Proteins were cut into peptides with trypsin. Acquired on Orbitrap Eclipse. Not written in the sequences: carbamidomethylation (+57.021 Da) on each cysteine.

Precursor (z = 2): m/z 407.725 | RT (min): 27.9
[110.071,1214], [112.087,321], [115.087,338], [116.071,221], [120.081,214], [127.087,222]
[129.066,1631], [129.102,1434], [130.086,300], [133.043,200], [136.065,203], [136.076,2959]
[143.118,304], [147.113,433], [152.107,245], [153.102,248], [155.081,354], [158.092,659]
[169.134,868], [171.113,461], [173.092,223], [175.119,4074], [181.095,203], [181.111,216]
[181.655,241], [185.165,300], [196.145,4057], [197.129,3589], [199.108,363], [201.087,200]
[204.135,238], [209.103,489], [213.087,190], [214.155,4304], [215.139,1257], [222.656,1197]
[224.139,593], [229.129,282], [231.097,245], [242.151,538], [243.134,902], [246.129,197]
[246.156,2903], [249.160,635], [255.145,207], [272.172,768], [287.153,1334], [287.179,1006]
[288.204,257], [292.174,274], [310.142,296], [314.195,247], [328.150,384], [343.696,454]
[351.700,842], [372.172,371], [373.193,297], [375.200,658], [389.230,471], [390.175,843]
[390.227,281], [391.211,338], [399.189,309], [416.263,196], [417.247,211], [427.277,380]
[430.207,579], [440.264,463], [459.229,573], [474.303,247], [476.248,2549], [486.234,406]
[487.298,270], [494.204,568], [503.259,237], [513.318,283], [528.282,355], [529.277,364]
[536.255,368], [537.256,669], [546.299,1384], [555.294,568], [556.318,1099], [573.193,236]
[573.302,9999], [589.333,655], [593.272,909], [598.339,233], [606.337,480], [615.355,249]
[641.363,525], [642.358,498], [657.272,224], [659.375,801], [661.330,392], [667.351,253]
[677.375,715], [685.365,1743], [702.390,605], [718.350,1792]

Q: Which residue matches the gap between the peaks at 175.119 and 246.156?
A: Here the gap is 71.037, a match for alanine (A) with its residue mass of 71.037.

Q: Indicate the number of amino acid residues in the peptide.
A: Residues: 7.

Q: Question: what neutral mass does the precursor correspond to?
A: That works out to 813.435 Da: (m/z − 1.00728) × 2.

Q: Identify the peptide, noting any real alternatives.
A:
#1 QIPTEAR, 99%

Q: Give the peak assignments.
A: imm(R-NH3) = 112.087, y1-NH3 = 158.092, y1 = 175.119, a2 = 214.155, b2-H2O = 224.139, y2-NH3 = 229.129, b2 = 242.151, y2 = 246.156, y5(2+) = 287.153, internal-PTE-H2O = 310.142, internal-PTE = 328.150, y6(2+) = 343.696, y3 = 375.200, internal-PTEA = 399.189, y4 = 476.248, y5-H2O = 555.294, y5 = 573.302

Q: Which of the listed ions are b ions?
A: b2.

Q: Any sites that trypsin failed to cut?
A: No.

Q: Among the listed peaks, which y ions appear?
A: y1, y2, y3, y4, y5 and y6.